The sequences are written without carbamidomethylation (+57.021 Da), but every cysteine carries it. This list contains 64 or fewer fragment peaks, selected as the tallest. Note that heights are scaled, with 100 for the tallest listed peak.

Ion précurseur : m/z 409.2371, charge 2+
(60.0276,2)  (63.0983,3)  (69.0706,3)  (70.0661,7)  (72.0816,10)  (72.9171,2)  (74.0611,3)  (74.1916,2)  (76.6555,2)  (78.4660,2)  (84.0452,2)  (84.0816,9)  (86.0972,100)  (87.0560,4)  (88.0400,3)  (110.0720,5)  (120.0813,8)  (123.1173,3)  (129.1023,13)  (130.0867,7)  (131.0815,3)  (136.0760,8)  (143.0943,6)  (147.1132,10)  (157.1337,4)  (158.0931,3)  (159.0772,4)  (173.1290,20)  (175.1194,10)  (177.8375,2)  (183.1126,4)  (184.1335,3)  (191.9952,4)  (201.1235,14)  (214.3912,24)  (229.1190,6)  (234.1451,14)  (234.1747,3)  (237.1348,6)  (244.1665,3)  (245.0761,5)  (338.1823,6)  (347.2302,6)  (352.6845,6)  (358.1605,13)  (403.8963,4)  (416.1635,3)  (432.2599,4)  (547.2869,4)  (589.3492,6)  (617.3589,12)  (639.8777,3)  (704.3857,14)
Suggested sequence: IDELISK (confidence 85%); alternatively LDELLSK (confidence 15%)
Mass alone cannot separate the I and L versions.
PTMs: none | Chemical formula: C36H64N8O13 | Mass error: +0.4 ppm | Share of listed intensity explained: 51% | Backbone bonds with an ion: 6 of 6 | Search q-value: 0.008 | Residues whose order the peaks leave open: none
Peak identities for the leading candidate:
* 147.11 = y1
* 234.15 = y2
* 347.23 = y3
* 704.39 = y6
* 229.12 = b2
* 358.16 = b3
* 129.10 = y1-H2O
* 130.09 = y1-NH3
* 201.12 = a2
* 245.08 = DE internal
* 84.05 = imm E-H2O
* 84.08 = imm K-NH3
* 86.10 = imm L/I
* 88.04 = imm D

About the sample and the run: This sample is of Saccharomyces cerevisiae origin. Study of how the Cdc5 kinase phosphorylates the nuclease Exo1 during meiotic recombination in budding yeast. TAP-tagged Exo1 was pulled down from synchronous ndt80-deleted meiotic cells after induction of CDC5, and the gel band was analysed to map phosphorylated residues. Recorded for this sample: strain: VBD2070; material: meiotic cells; genotype: ndt80 deletion, Exo1-TAP, inducible CDC5; treatment: CDC5 induction; time: 8 h 15 min in meiosis (1 h 15 min after CDC5 induction); medium: sporulation medium; extract: Exo1-TAP pull-down, excised gel band. The digesting enzyme was trypsin. Precursors were fragmented using HCD; instrument: Q Exactive HF-X.